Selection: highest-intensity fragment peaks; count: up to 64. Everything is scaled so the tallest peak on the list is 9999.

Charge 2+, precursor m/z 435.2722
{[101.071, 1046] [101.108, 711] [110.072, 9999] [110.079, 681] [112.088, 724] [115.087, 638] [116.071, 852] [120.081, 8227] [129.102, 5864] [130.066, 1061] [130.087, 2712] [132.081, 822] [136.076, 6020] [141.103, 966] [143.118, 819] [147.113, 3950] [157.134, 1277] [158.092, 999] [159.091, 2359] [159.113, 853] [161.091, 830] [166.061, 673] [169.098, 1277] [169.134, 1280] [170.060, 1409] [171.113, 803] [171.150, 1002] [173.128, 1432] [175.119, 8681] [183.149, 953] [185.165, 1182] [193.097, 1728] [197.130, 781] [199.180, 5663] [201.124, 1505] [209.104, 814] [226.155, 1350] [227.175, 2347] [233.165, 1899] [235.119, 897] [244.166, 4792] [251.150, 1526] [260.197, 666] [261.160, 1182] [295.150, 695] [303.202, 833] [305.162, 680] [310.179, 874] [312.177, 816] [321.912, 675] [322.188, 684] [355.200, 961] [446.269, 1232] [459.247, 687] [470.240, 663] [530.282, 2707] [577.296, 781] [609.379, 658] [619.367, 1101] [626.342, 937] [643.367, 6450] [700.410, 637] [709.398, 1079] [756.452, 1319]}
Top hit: IILAFHR (prob. 99%)
PTMs: none | Molecular formula: C42H68N12O8 | Calculated monoisotopic mass: 868.5283 Da | Mass error: +1.8 ppm | Explained intensity: 43% | Protein match: Conserved oligomeric Golgi complex subunit 8 (COG8, Q96MW5) | Species: Homo sapiens | Neutral mass: 868.530 Da
Peak labels:
110.072 → imm(H)
112.088 → imm(R-NH3)
120.081 → imm(F)
158.092 → y1-NH3
175.119 → y1
199.180 → a2
227.175 → b2
295.150 → y2-NH3
312.177 → y2
322.188 → y5^2
459.247 → y3
530.282 → y4
626.342 → y5-NH3
643.367 → y5
756.452 → y6

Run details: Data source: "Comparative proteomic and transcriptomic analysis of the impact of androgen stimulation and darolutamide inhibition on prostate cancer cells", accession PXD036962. The material is from Homo sapiens. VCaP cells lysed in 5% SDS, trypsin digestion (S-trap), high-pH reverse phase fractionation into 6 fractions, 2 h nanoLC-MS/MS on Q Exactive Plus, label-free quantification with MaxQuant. Sample conditions: strain: VCaP; material: prostate cancer cell line. Proteins were subjected to digestion with trypsin. Instrument = Q Exactive Plus; fragmentation = HCD.